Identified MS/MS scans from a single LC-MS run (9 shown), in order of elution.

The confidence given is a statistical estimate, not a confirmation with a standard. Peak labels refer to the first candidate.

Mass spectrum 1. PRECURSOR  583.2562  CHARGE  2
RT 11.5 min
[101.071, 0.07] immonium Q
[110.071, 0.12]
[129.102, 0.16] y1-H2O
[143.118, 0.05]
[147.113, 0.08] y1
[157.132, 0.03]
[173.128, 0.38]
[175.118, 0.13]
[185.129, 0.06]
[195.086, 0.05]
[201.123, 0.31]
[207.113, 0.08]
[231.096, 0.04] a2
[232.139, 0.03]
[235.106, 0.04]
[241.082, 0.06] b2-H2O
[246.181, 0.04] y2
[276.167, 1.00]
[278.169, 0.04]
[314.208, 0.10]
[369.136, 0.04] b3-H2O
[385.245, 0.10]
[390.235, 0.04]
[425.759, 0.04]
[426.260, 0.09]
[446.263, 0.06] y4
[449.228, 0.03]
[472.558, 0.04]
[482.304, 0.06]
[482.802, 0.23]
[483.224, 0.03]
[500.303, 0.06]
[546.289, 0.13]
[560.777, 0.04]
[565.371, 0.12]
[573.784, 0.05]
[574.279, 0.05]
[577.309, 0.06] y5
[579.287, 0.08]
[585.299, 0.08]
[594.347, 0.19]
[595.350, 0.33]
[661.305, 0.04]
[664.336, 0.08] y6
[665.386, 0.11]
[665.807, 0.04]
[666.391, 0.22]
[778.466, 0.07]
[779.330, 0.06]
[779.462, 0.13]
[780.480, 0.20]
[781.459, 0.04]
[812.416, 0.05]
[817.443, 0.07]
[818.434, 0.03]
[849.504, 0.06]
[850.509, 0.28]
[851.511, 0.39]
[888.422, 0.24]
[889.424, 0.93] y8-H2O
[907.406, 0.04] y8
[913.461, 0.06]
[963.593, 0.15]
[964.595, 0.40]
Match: EEQDSMAEVK (confidence 99%)
Intensity explained: 19%; Species: Akkermansia muciniphila
Likely interfering peptide: TVIALAPHGKR/2 at m/z 581.86, with y1 (175.118); b2 (201.123); b3 (314.208); b4 (385.245); y5 (594.347); y6 (665.386); y7 (778.466); y8 (849.504)

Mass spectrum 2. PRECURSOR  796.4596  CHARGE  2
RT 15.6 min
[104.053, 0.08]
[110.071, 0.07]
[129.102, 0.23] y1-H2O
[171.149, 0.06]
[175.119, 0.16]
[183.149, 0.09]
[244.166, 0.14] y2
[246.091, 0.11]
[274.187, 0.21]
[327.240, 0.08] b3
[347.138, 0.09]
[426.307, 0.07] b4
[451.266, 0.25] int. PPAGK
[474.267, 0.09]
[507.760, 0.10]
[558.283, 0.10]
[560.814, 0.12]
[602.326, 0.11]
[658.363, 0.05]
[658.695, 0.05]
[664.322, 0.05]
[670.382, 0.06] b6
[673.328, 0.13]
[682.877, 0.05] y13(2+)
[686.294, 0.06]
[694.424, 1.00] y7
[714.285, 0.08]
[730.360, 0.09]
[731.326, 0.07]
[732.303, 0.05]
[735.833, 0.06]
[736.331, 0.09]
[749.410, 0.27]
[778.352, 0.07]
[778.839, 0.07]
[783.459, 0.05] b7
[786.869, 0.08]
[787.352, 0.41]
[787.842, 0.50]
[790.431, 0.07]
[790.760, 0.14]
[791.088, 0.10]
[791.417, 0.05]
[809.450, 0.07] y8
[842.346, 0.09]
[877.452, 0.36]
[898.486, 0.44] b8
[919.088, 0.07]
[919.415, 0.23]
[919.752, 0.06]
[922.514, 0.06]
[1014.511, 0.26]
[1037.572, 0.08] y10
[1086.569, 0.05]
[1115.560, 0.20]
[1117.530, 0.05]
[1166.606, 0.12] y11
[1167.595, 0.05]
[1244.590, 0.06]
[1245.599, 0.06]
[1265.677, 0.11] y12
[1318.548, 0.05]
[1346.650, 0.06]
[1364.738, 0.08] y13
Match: KVVVEDLDPPAGKPK (confidence 99%)
Intensity explained: 33%; Species: Akkermansia muciniphila
Likely interfering peptide: MNTETHQFQAEVR/2 at m/z 795.87, with y1 (175.119); b2 (246.091); y2 (274.187); b3 (347.138); y4 (474.267); y5 (602.326); b6 (714.285); b7 (842.346); y7 (877.452); y8 (1014.511); y9 (1115.560)

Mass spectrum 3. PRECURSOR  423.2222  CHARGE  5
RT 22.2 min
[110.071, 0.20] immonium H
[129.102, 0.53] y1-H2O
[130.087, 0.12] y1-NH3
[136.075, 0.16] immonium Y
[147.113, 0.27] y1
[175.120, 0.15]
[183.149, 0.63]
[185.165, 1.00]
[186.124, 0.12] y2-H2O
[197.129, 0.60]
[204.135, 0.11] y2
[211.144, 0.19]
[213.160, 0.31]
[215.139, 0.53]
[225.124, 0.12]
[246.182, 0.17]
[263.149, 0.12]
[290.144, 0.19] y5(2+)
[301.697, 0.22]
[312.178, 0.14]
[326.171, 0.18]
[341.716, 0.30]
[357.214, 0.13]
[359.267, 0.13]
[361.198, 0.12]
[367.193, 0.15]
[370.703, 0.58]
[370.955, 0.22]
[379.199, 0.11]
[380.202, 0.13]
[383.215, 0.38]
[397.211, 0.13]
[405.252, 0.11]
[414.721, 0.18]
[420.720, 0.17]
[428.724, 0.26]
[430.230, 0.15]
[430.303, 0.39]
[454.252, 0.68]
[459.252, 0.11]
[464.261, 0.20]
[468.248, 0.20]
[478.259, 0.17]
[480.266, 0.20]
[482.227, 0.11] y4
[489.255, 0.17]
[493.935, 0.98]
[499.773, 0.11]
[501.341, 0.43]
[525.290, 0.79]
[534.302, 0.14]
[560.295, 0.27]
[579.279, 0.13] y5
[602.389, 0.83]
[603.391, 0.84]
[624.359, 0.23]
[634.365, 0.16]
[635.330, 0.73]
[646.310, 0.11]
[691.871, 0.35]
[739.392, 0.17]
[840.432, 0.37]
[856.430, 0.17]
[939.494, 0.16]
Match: KIGYHDWIRLHNPDYGK (confidence 90%)
Intensity explained: 10%; Species: Akkermansia muciniphila
Likely interfering peptide: VLPISDKVTDVAAAHR/4 at m/z 423.74, with y1 (175.120); b2 (213.160); y2 (312.178); y3 (383.215); y4 (454.252); y5 (525.290); y6 (624.359); y7 (739.392); y8 (840.432)

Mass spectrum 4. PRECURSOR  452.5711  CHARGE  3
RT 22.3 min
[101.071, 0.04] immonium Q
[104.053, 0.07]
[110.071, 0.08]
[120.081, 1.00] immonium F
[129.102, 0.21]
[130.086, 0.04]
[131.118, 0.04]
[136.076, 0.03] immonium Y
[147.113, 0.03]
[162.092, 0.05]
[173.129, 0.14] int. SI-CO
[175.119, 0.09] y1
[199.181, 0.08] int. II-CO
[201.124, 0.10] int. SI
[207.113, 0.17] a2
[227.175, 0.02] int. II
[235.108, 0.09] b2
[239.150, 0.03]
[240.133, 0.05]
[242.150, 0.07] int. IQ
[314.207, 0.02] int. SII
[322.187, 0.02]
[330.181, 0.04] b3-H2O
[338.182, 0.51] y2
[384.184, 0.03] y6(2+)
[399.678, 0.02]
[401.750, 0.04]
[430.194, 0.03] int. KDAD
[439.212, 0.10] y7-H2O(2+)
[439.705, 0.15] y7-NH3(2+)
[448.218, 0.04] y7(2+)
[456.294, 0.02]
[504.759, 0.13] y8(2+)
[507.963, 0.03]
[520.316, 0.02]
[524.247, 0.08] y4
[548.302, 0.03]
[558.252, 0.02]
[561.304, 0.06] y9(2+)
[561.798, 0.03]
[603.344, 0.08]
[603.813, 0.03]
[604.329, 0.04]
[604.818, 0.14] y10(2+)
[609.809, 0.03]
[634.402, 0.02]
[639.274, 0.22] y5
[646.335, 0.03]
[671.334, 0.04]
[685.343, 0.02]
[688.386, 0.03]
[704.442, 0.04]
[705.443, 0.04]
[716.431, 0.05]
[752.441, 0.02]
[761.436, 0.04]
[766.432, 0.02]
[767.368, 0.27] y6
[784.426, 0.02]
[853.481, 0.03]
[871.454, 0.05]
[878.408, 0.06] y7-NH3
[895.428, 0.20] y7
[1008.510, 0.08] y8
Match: FSIIQKDADYR (confidence 99%)
Intensity explained: 73%; Species: Akkermansia muciniphila

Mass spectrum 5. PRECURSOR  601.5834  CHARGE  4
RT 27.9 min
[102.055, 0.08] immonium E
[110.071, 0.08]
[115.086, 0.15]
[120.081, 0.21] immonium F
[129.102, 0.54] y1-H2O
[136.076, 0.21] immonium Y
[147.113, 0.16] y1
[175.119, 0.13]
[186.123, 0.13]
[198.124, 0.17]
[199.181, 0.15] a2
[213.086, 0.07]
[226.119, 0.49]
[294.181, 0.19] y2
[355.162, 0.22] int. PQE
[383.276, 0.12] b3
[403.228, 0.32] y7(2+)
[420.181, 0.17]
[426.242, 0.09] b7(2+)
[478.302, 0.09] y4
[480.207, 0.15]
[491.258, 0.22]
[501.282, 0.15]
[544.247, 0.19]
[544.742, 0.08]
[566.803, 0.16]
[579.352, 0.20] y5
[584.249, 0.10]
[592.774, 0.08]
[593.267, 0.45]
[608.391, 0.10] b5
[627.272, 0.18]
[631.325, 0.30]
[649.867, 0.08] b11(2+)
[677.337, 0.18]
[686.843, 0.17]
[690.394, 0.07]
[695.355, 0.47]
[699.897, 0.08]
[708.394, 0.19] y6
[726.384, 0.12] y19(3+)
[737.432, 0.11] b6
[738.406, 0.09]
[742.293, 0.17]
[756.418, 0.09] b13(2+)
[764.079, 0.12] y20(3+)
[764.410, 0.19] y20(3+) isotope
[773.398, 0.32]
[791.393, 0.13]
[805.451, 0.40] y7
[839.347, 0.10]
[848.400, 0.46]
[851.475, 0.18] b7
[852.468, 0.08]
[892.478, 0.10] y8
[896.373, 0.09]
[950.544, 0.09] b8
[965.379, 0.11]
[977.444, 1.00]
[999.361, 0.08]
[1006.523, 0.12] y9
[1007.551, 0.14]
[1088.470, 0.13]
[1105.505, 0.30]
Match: ILRPQENVGKYVNSPETAIFK (confidence 99%)
Intensity explained: 37%; Species: Akkermansia muciniphila

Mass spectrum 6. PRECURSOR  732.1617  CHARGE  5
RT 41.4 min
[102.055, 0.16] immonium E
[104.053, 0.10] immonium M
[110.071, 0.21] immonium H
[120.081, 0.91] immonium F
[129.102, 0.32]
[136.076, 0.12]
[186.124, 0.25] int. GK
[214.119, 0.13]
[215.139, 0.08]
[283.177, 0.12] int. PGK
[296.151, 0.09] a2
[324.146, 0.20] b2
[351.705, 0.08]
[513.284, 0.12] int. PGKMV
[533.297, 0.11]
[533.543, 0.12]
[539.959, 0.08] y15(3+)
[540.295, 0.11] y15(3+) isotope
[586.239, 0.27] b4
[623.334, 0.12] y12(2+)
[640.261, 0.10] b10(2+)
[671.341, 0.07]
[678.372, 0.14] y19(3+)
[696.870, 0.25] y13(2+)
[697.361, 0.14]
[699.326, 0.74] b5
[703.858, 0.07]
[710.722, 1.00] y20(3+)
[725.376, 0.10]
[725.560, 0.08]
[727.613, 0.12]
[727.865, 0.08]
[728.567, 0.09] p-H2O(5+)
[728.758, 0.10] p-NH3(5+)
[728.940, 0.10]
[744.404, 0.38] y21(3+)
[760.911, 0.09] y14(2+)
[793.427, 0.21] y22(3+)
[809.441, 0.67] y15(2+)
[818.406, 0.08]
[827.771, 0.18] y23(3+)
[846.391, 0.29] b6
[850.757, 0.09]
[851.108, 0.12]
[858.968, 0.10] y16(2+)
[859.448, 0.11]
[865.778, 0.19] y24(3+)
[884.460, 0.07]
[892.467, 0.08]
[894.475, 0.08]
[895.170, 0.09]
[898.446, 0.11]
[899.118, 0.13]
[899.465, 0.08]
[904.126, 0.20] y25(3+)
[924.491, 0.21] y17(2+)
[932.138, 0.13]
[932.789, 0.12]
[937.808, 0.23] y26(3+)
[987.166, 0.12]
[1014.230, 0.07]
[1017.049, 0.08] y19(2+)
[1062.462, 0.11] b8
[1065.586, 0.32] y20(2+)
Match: HWFDIFTDNCFTPGKMVPKFTGERPTTGLGTR (confidence 99%)
Intensity explained: 72%; Species: Akkermansia muciniphila

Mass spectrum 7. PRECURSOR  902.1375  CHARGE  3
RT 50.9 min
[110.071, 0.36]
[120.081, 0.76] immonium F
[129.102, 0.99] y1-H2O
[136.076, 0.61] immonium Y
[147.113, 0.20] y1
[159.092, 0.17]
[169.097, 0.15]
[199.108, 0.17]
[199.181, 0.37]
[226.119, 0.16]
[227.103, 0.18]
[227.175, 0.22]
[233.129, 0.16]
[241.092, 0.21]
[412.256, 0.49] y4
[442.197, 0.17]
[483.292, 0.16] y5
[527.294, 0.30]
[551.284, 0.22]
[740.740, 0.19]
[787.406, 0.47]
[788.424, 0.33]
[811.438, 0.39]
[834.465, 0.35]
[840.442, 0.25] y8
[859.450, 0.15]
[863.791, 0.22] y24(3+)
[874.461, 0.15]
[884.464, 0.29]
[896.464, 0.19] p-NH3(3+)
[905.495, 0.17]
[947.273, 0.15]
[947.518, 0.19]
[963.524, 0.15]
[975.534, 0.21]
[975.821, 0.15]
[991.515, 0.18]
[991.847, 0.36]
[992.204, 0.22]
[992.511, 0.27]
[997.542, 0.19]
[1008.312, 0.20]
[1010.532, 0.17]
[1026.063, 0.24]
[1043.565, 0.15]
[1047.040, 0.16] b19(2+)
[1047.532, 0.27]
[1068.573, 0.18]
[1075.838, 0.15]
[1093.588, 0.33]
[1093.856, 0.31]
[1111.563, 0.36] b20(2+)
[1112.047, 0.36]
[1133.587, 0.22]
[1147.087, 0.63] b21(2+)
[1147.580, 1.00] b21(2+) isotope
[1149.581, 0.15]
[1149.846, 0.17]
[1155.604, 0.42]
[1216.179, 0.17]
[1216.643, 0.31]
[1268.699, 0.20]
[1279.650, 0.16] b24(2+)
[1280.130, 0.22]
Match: DASPDLISSAFRTARYLIDEAPPAK (confidence 90%)
Intensity explained: 35%; Species: Akkermansia muciniphila

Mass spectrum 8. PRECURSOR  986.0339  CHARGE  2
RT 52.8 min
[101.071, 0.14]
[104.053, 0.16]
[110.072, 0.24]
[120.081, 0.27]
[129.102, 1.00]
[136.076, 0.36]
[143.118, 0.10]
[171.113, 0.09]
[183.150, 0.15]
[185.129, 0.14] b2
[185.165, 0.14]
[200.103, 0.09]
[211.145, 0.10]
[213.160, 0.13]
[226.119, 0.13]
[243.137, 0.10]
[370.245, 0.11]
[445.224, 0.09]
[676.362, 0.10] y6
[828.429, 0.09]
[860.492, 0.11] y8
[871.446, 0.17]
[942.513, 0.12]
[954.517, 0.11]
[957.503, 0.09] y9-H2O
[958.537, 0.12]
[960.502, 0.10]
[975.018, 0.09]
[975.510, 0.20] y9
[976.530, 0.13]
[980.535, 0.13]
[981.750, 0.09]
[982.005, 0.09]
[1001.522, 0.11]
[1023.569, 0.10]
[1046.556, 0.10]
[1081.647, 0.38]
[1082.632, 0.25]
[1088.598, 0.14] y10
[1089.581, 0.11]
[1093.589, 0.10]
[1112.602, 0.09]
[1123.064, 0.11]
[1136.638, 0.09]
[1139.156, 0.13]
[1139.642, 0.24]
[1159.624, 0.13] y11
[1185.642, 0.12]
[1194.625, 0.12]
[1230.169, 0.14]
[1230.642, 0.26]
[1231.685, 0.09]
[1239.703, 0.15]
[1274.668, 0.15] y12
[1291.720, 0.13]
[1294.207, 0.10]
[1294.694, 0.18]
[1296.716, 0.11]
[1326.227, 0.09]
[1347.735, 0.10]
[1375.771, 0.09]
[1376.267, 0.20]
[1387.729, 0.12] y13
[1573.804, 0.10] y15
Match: IAVNGELDALDALLDSSVR (confidence 90%)
Intensity explained: 13%; Species: Akkermansia muciniphila

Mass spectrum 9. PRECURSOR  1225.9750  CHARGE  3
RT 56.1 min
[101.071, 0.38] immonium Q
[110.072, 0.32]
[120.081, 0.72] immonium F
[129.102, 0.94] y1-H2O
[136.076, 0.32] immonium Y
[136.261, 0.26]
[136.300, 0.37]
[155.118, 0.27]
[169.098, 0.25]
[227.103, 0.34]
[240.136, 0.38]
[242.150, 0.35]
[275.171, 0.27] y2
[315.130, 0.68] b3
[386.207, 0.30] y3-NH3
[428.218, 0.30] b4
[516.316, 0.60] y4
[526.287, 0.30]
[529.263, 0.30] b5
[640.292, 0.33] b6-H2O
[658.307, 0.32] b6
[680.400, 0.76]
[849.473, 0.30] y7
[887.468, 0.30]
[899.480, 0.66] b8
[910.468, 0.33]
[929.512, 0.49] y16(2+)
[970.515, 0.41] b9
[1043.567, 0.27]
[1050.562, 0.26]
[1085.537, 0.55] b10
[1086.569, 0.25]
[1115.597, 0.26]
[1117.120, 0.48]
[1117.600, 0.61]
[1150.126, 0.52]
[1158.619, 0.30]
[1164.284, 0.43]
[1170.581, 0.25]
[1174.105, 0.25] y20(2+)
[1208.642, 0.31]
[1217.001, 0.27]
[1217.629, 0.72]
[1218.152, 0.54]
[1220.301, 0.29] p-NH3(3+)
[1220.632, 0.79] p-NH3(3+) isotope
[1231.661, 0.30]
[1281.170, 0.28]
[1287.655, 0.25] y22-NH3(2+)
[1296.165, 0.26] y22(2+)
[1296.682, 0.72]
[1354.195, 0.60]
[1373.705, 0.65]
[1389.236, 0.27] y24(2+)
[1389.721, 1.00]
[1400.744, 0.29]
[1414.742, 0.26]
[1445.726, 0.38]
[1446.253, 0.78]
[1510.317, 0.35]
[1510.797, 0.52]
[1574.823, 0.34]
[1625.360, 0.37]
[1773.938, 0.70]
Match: ADQITEKLADMLDFNLPEAVVEREVYGILQQK (confidence 90%)
Intensity explained: 37%; Species: Akkermansia muciniphila

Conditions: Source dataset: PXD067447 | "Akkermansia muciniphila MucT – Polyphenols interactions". The biological material was derived from Akkermansia muciniphila ATCC BAA-835. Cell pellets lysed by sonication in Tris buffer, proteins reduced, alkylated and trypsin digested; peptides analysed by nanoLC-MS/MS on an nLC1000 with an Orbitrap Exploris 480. Sample details: strain: MucT (ATCC BAA-835); material: cells; medium: basal medium; treatment: vehicle control; time: 21 h. Digestion: trypsin. These are HCD spectra acquired on Orbitrap Exploris 480.